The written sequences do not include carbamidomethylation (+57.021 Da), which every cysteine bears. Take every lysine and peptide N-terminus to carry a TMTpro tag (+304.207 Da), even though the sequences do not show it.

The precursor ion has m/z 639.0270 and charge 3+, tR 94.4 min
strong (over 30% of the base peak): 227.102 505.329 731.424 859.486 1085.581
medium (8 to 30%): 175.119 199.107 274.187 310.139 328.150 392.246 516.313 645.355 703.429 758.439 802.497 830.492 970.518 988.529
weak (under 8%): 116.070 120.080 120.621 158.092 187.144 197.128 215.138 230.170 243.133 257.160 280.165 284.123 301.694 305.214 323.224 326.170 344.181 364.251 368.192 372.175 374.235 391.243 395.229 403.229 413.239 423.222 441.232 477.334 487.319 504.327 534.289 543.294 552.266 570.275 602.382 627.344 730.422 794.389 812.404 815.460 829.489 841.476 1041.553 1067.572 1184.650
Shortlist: {"SLPEVPETIELEVR": "99%"}
Modifications: only the fixed ones
Theoretical neutral mass: 1914.0634 Da
Explained intensity: 94%
Backbone bonds with an ion: 13 of 13
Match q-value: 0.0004
Observed mass: 1914.059 Da
Ions assigned: y1-17 = 158.092; y1 = 175.119; internal-TI-28 = 187.144; internal-VP = 197.128; internal-PE-28 = 199.107; internal-TI = 215.138; internal-PE = 227.102; internal-IE = 243.133; y2-17 = 257.160; y2 = 274.187; tag ion = 305.214; internal-PET-18 = 310.139; internal-PEV = 326.170; internal-PET = 328.150; internal-ETI = 344.181; a1 = 364.251; internal-ELE = 372.175; b1 = 392.246; y3 = 403.229; internal-PEVP = 423.222; internal-PETI = 441.232; a2 = 477.334; b2-18 = 487.319; b2 = 505.329; y4 = 516.313; y9-18^2 = 534.289; y9^2 = 543.294; internal-PEVPE = 552.266; internal-PETIE = 570.275; b3 = 602.382; y5-18 = 627.344; y5 = 645.355; a4 = 703.429; b4 = 731.424; y6 = 758.439; a5 = 802.497; b5 = 830.492; y7-18 = 841.476; y7 = 859.486; y8-18 = 970.518; y8 = 988.529; y9-18 = 1067.572; y9 = 1085.581; y10 = 1184.650

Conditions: Organism of origin: Homo sapiens. Digestion: trypsin. How were the spectra acquired? On Orbitrap Exploris 480, using HCD.